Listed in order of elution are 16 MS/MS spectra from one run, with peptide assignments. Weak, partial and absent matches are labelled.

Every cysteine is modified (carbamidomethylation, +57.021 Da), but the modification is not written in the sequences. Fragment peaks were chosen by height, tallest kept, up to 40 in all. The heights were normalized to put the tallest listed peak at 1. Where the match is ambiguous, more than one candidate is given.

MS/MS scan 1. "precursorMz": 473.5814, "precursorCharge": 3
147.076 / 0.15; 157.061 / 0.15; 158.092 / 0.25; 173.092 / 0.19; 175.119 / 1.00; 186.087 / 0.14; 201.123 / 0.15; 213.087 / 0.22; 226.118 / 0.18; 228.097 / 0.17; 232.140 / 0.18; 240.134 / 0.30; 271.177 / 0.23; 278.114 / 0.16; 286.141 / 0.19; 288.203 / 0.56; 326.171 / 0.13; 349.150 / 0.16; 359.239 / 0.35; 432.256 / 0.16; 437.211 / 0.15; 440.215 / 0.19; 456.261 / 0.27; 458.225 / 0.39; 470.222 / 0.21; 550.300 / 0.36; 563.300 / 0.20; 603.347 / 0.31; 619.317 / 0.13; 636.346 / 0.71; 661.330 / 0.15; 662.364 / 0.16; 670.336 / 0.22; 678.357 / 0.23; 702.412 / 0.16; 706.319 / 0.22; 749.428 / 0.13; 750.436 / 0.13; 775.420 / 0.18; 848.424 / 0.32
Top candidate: AEKEPDIYNAIR - very strong, 99%
Modifications: none; Calculated mass: 1417.7201 Da; Precursor mass error: +1.6 ppm; Source protein: Phosphoenolpyruvate carboxykinase (ATP) (MMYC01_209539, A0A175VS81); Precursor neutral mass: 1417.722 Da; Order not shown by the fragments: A1-E4, P5-D6, Y8-N9
Labelled peaks:
- y1 +R, 175.119
- y2 +I, 288.203
- y3 +A, 359.239
- y5 +YN, 636.346
- y6 +I, 749.428
- b4, 458.225
- y1-NH3, 158.092
- y2-NH3, 271.177
- y4-NH3, 456.261
- y5-NH3, 619.317
- b4-H2O, 440.215
- a2, 173.092
- int. NA, 186.087
- int. PD, 213.087
- int. YN, 278.114
- int. PDI, 326.171
- int. YNA, 349.150
- int. KEPD, 470.222

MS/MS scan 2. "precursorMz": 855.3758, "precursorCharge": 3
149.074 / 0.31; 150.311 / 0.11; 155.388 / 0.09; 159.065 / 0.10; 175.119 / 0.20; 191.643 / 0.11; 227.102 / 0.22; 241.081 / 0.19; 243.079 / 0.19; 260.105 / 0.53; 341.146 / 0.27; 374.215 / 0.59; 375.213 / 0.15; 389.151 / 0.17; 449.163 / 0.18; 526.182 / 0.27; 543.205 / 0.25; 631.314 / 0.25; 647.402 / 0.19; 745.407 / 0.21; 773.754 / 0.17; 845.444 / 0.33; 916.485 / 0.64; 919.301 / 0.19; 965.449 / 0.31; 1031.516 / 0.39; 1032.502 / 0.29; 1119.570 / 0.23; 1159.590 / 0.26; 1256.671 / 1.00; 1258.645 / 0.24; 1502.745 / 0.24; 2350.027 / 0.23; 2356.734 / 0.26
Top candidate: MQEEDPENSDMPKDATLAADQAR at M+2 - very strong, 99%
Modifications: none; Calculated mass: 2561.1010 Da; Source protein: calcium/calmodulin-dependent protein kinase (MMYC01_200545, A0A175WH35); Precursor neutral mass: 2563.106 Da (M+2 peak); Order not shown by the fragments: M1-Q2, E4-D5, P6-S9, D10-M11, T16-L17, A18-D20, Q21-A22
Labelled peaks:
- y1 +R, 175.119
- y3 +QA, 374.215
- y6 +AAD, 631.314
- y8 +TL, 845.444
- y9 +A, 916.485
- y10 +D, 1031.516
- y11 +K, 1159.590
- y12 +P, 1256.671
- y14 +DM, 1502.745
- y18 2+, 965.449
- b2 +MQ, 260.105
- b3 +E, 389.151
- b2-NH3, 243.079
- int. PE, 227.102
- int. PEN, 341.146
- int. PENSD, 543.205

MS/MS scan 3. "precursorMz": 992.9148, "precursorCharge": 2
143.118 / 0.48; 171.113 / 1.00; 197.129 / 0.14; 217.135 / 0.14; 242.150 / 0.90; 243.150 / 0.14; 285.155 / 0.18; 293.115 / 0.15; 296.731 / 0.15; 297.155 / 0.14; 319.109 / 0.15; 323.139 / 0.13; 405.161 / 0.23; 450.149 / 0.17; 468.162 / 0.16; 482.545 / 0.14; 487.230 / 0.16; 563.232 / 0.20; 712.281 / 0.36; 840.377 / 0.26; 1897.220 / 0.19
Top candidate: VAAVNCDDDANKPFCGTM - strong, 90%
Modifications: only the fixed ones; Calculated mass: 1983.8125 Da; Precursor mass error: +1.3 ppm; Source protein: protein disulfide-isomerase (MMYC01_202408, A0A175W890); Precursor neutral mass: 1983.815 Da; Order not shown by the fragments: V1-A2, V4-N11, P13-F14, C15-M18
Labelled peaks:
- y4, 468.162
- y6 +PF, 712.281
- y7 +K, 840.377
- b2 +VA, 171.113
- b3 +A, 242.150
- y4-H2O, 450.149
- a2, 143.118
- int. AVN, 285.155
- int. CGT, 319.109
- int. PFC, 405.161
- int. PFCGT, 563.232
- b3 isotope, 243.150

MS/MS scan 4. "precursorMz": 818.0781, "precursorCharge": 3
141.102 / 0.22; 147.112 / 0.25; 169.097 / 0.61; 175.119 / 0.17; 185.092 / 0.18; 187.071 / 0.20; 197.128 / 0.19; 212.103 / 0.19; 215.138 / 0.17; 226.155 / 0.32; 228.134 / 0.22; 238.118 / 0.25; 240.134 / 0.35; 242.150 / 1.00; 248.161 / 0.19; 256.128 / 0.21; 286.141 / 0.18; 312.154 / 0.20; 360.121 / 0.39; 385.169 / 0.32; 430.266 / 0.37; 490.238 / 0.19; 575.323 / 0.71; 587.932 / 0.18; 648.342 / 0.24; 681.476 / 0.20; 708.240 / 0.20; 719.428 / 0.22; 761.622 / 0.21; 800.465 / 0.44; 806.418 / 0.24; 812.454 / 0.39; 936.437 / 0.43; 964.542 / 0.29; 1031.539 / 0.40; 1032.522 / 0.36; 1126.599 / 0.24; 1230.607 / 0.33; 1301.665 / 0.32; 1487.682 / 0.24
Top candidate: AGLVPAAPSAEGEAGEDEPKPMSLK at M+1 - strong, 90%
Modifications: none; Calculated mass: 2450.1999 Da; Precursor neutral mass: 2451.212 Da (M+1 peak); Order not shown by the fragments: A1-L3, V4-A7, P8-E11, G12-E13, G15-E18, P19-K20, P21-L24
Labelled peaks:
- y1 +K, 147.112
- y5, 575.323
- y7 +PK, 800.465
- y11, 1230.607
- y12 +A, 1301.665
- y14 +GE, 1487.682
- y18 2+, 936.437
- b3 +AGL, 242.150
- int. APS-H2O, 238.118
- int. PAA, 240.134
- int. APS, 256.128
- int. PSAE, 385.169

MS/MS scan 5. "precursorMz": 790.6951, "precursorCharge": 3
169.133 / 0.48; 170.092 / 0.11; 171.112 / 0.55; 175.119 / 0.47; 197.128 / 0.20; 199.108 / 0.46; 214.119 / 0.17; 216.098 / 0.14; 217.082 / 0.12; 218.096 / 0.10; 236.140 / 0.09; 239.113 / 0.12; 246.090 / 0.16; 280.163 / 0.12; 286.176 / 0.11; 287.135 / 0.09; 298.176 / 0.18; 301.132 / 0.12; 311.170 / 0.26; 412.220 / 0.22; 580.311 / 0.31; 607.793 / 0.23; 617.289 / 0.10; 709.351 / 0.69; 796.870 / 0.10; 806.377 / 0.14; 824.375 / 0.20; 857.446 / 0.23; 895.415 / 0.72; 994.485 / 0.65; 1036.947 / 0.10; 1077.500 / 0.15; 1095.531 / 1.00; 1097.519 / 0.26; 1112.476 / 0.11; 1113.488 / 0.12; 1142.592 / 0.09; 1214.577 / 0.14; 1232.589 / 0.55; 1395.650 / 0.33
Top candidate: TPVNMTDSQYHTVADEYLER at M+1 - strong, 95% / TPVNMTDSQ(deam)YHTVADEYLER - very weak, 5%
Modifications: none; Calculated mass: 2368.0641 Da; Source protein: ferroxidase (MMYC01_202301, A0A175W8Z4); Precursor neutral mass: 2369.063 Da (M+1 peak); Order not shown by the fragments: T1-P2, M5-Q9, Y17-E19
Labelled peaks for the leading candidate:
- y1 +R, 175.119
- y4 +YLE, 580.311
- y5 +E, 709.351
- y6 +D, 824.375
- y7 +A, 895.415
- y8 +V, 994.485
- y9 +T, 1095.531
- y10 +H, 1232.589
- y11 +Y, 1395.650
- b2 +TP, 199.108
- b3 +V, 298.176
- b4 +N, 412.220
- y2-NH3, 287.135
- y10-H2O, 1214.577
- y10-H2O 2+, 607.793
- y13-H2O 2+, 796.870
- b3-H2O, 280.163
- a2, 171.112
- int. PV-CO, 169.133
- int. PV, 197.128
- int. VN, 214.119
- int. SQ, 216.098
- int. TD, 217.082
- int. NM-CO, 218.096
- int. HT, 239.113
- int. NM, 246.090
- int. PVN, 311.170

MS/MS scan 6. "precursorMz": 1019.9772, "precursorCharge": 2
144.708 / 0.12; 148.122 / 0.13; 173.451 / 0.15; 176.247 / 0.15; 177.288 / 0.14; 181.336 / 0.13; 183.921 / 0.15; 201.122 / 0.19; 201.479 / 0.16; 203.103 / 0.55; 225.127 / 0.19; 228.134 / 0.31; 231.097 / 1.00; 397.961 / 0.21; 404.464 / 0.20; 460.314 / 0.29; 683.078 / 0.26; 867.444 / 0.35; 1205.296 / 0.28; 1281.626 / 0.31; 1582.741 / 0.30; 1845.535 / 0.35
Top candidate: TEVQANDADDIEYDSLIK - weak, 60%
Precursor neutral mass: 2037.940 Da
Labelled peaks:
- y4, 460.314
- y7 +EYD, 867.444
- y11, 1281.626
- b2 +TE, 231.097
- a2, 203.103
- int. SL, 201.122
- int. VQ, 228.134

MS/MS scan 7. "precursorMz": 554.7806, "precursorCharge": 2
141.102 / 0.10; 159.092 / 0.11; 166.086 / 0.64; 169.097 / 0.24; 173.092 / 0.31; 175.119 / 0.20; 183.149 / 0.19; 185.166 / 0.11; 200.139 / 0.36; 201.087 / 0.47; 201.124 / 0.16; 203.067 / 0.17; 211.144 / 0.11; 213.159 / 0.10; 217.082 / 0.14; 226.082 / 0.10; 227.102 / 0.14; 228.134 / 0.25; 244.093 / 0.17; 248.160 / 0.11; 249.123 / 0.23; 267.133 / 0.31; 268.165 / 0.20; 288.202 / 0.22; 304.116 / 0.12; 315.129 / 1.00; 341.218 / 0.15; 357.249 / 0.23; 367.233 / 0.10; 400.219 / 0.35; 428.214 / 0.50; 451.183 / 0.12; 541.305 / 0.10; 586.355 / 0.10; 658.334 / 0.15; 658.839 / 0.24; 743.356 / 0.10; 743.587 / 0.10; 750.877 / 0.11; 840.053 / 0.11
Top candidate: AENIIVSDTF - very strong, 99%
Modifications: none; Calculated mass: 1107.5448 Da; Precursor mass error: +1.7 ppm; Source protein: Protein ecm33 (MMYC01_201119, A0A175WE26); Precursor neutral mass: 1107.547 Da; Order not shown by the fragments: A1-E2, I5-D8
Labelled peaks:
- y1 +F, 166.086
- y2 +T, 267.133
- b2 +AE, 201.087
- b3 +N, 315.129
- b4 +I, 428.214
- y2-H2O, 249.123
- y4-H2O, 451.183
- a2, 173.092
- a4, 400.219
- int. IV-CO, 185.166
- int. NI-CO, 200.139
- int. SD, 203.067
- int. IV, 213.159
- int. DT, 217.082
- int. EN-H2O, 226.082
- int. NI, 228.134
- int. EN, 244.093
- int. SDT, 304.116
- int. NII, 341.218

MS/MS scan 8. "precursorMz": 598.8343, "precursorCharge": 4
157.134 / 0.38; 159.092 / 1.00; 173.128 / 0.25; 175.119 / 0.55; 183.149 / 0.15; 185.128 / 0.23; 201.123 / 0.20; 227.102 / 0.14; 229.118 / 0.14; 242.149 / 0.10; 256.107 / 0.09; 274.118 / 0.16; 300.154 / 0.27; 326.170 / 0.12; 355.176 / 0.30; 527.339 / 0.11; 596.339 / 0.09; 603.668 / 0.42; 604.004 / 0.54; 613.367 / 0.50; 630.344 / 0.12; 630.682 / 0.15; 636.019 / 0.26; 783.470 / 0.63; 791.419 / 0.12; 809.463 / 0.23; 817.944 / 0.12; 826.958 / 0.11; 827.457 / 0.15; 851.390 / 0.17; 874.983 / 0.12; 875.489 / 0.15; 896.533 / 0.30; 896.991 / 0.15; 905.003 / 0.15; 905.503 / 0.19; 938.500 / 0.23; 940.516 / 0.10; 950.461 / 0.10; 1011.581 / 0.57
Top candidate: VSWLPPLDEGRLESLATPVRR at M+1 - weak, 60%
Precursor neutral mass: 2391.308 Da (M+1 peak)
Labelled peaks:
- y1 +R, 175.119
- y4 +PVR, 527.339
- y16 2+, 905.003
- y16 3+, 603.668
- y17 3+ +P, 636.019
- y14-NH3 2+, 791.419
- b3-H2O, 355.176
- int. PLD, 326.170
- Imm-W, 159.092
- y16 3+ isotope, 604.004
- y16 2+ isotope, 905.503

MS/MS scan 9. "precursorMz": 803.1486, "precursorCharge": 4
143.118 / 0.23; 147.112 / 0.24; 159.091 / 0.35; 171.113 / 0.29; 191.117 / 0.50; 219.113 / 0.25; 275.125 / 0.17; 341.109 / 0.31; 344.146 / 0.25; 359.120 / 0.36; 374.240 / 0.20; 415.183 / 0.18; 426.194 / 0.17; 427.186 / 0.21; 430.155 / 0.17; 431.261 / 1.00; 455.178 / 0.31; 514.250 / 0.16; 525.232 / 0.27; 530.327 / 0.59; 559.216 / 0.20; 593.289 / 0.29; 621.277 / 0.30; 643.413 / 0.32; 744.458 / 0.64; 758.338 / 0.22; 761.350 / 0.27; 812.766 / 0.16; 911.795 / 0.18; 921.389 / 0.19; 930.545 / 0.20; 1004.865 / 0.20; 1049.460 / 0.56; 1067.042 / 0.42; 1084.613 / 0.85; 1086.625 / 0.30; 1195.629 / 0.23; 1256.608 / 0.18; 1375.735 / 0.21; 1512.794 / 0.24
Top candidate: FAQDDIAVVDPAEWHHYQPGWTLVGGGLK at M+3 - strong, 90%
Modifications: none; Calculated mass: 3205.5621 Da; Source protein: Sulfide:quinone oxidoreductase, mitochondrial (MMYC01_203765, A0A175W8U5); Precursor neutral mass: 3208.565 Da (M+3 peak); Order not shown by the fragments: F1-A2, Q3-A7, V8-D10, P11-H15, Y17-Q18, P19-G20, G26-L28
Labelled peaks:
- y1 +K, 147.112
- y4 +GGL, 374.240
- y5 +G, 431.261
- y6 +V, 530.327
- y7 +L, 643.413
- y8 +T, 744.458
- y9 +W, 930.545
- y11 +PG, 1084.613
- y13 +YQ, 1375.735
- y14 +H, 1512.794
- y19 2+, 1067.042
- b2 +FA, 219.113
- b7, 761.350
- b5-H2O, 559.216
- a2, 191.117
- int. AV-CO, 143.118
- int. AV, 171.113
- int. HH, 275.125
- int. DDI, 344.146
- int. QDD, 359.120
- int. DDIA, 415.183
- int. AQDD, 430.155
- int. PAEWH, 621.277
- int. PAEWHH, 758.338
- Imm-W, 159.091

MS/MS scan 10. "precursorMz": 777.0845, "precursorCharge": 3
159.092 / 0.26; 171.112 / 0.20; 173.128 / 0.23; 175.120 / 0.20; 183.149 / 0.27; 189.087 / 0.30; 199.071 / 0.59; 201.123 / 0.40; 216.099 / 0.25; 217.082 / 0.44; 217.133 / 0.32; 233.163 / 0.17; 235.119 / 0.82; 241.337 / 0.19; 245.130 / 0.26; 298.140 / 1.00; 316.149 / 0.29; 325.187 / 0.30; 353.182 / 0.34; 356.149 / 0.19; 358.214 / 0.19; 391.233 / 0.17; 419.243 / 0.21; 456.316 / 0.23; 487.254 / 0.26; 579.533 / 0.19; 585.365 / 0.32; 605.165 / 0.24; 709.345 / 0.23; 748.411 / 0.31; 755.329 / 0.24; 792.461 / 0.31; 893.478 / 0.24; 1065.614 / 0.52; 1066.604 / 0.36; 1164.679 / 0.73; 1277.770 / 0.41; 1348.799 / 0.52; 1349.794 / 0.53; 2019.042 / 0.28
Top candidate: DTVVGDGTPHALVYELLRPFK at M+2 - strong, 90%
Modifications: none; Calculated mass: 2326.2321 Da; Precursor neutral mass: 2328.232 Da (M+2 peak); Order not shown by the fragments: D1-T2, V4-H10, Y14-R18, P19-K21
Labelled peaks:
- y3 +PFK, 391.233
- y8, 1065.614
- y9 +V, 1164.679
- y10 +L, 1277.770
- y11 +A, 1348.799
- b2 +DT, 217.082
- b3 +V, 316.149
- b2-H2O, 199.071
- b3-H2O, 298.140
- a2, 189.087
- int. PHAL, 419.243
- y11 isotope, 1349.794

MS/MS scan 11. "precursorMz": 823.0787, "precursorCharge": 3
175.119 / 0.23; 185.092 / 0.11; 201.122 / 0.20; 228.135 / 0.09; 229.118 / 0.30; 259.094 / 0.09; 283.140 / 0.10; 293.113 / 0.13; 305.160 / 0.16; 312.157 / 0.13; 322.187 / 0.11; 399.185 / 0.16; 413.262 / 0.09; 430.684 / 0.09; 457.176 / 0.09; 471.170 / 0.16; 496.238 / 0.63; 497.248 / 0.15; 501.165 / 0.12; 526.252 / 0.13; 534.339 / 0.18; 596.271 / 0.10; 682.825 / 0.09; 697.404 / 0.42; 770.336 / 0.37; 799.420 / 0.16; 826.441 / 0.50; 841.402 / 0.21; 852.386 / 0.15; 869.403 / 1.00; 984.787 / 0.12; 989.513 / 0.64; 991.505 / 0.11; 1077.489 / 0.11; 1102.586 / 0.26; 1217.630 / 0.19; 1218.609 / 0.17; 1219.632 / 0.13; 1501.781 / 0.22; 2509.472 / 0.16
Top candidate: KGNPDEEVPPSVDLYEYIVFR at M+1 - very strong, 99%
Modifications: none; Calculated mass: 2465.2115 Da; Source protein: Protein sum2 (MMYC01_201982, A0A175WF94); Precursor neutral mass: 2466.214 Da (M+1 peak); Order not shown by the fragments: K1-E7, P9-V12, I18-V19
Labelled peaks:
- y1 +R, 175.119
- y2 +F, 322.187
- y4 +IV, 534.339
- y5 +Y, 697.404
- y6 +E, 826.441
- y7 +Y, 989.513
- y8 +L, 1102.586
- y9 +D, 1217.630
- y13 2+, 799.420
- b7, 770.336
- b8 +V, 869.403
- b13 2+, 682.825
- y2-NH3, 305.160
- b3-NH3, 283.140
- b8-NH3, 852.386
- a8, 841.402
- int. PS, 185.092
- int. EV-CO, 201.122
- int. EV, 229.118
- int. EE, 259.094
- int. YE, 293.113
- int. PSVD, 399.185
- int. PDEE, 471.170
- int. PPSVD, 496.238

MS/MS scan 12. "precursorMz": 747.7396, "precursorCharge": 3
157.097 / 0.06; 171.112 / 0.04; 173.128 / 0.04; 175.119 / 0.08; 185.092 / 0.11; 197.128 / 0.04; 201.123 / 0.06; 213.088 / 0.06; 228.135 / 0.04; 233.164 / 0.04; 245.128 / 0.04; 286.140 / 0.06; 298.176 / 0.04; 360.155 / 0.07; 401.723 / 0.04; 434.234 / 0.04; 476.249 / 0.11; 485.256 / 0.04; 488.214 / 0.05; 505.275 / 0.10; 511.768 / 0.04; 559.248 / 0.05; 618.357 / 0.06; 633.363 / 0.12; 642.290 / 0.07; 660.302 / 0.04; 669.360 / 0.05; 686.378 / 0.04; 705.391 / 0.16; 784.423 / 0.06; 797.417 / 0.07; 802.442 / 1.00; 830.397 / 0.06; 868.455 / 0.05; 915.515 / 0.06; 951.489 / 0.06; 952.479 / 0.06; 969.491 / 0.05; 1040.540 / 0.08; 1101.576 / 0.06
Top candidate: VPIPDFQATAVDAIPSIASTAR at M+1 - very strong, 99%
Modifications: none; Calculated mass: 2239.1848 Da; Source protein: Aldehyde dehydrogenase (MMYC01_201476, A0A175VV00); Precursor neutral mass: 2240.197 Da (M+1 peak); Order not shown by the fragments: V1-P2, I3-F6, D12-A13, S19-A21
Labelled peaks:
- y1 +R, 175.119
- y4 +STA, 434.234
- y5 +A, 505.275
- y6 +I, 618.357
- y7 +S, 705.391
- y8 +P, 802.442
- y8 2+, 401.723
- y9 +I, 915.515
- y11 +DA, 1101.576
- b2 +VP, 197.128
- b6, 669.360
- b7 +Q, 797.417
- b8 +A, 868.455
- b9 +T, 969.491
- b10 +A, 1040.540
- y8-H2O, 784.423
- b9-H2O, 951.489
- b9-NH3, 952.479
- int. PS-CO, 157.097
- int. AV, 171.112
- int. SI-CO, 173.128
- int. PS, 185.092
- int. SI, 201.123
- int. PD, 213.088
- int. AVD, 286.140
- int. IPS, 298.176
- int. PDF, 360.155
- int. PDFQ, 488.214
- int. PDFQA, 559.248
- int. PDFQAT, 660.302

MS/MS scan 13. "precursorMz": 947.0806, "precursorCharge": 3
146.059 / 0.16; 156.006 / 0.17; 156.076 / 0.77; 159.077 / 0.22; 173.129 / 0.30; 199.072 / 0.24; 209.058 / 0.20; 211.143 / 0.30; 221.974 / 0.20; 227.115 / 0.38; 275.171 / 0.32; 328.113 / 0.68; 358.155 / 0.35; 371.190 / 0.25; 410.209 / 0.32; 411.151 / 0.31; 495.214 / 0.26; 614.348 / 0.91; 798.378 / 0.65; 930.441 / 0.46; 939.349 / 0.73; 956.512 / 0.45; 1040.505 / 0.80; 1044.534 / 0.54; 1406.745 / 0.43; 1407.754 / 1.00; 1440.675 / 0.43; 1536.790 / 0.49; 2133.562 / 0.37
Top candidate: TPQGWLDIEPDDTGYLVNCGSYMAH - strong, 90%
Modifications: only the fixed ones; Calculated mass: 2838.2265 Da; Precursor mass error: -2.3 ppm; Source protein: Isopenicillin N synthase (MMYC01_200574, A0A175WGJ3); Precursor neutral mass: 2838.220 Da; Order not shown by the fragments: T1-D7, I8-E9, P10-V17, N18-Y22
Labelled peaks:
- y1 +H, 156.076
- y2 +A, 227.115
- y3 +M, 358.155
- y8, 939.349
- b7, 798.378
- b9 +IE, 1040.505
- int. PDD, 328.113

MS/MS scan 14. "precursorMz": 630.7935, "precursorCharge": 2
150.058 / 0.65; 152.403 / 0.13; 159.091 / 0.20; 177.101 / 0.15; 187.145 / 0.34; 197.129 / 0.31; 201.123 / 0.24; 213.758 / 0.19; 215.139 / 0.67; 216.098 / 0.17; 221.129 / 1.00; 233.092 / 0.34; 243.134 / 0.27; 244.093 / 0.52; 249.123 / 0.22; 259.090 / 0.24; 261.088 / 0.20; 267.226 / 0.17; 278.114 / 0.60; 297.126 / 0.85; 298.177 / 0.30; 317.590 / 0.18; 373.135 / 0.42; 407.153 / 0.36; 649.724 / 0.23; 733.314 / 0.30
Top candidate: YNEELTLTFM - moderate, 75%
Precursor neutral mass: 1259.572 Da
Labelled peaks:
- y1 +M, 150.058
- y2 +F, 297.126
- b2 +YN, 278.114
- b3 +E, 407.153
- b2-NH3, 261.088
- b6-NH3, 733.314
- int. NEE, 373.135

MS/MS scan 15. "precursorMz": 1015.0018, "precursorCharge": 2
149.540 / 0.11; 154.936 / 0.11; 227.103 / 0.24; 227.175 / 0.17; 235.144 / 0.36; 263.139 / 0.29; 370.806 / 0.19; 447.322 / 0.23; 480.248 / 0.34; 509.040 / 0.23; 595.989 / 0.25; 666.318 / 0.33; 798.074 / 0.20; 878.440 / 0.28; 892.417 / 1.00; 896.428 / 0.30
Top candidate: VYESAFDVLIPEWGFEK - strong, 90%
Modifications: none; Calculated mass: 2027.9880 Da; Precursor mass error: +0.5 ppm; Source protein: Virulence protein SSD1 (MMYC01_205746, A0A175W0S7); Precursor neutral mass: 2027.989 Da; Order not shown by the fragments: V1-Y2, E3-I10, P11-E12, G14-K17
Labelled peaks:
- y4, 480.248
- y5 +W, 666.318
- y7 +PE, 892.417
- b2 +VY, 263.139
- a2, 235.144
- int. PE, 227.103
- int. LI, 227.175

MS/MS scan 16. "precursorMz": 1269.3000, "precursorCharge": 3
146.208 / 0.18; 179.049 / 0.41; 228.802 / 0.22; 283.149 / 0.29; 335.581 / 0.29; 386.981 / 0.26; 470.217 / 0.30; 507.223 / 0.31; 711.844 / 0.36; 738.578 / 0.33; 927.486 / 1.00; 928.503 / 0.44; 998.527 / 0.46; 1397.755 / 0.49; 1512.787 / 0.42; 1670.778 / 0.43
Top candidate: LDKEGPSGQYLEYNTLGGVLDFYFVAGPSPVEVSR at M+2 - weak, 60%
Precursor neutral mass: 3804.878 Da (M+2 peak)
Labelled peaks:
- y9, 927.486
- y10 +A, 998.527

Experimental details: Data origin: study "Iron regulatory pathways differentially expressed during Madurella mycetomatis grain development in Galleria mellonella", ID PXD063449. Sample from Madurella mycetomatis. Sample conditions: strain: MM55; material: mycelia; treatment: iron limitation; time: 7 days; medium: iron-deplete yeast nitrogen base with glucose and glutamine, pH 6.5; extract: SDS lysate, FASP tryptic digest. Proteolytic enzyme: trypsin. Mass spectrometer: Q Exactive. Fragmentation method: HCD.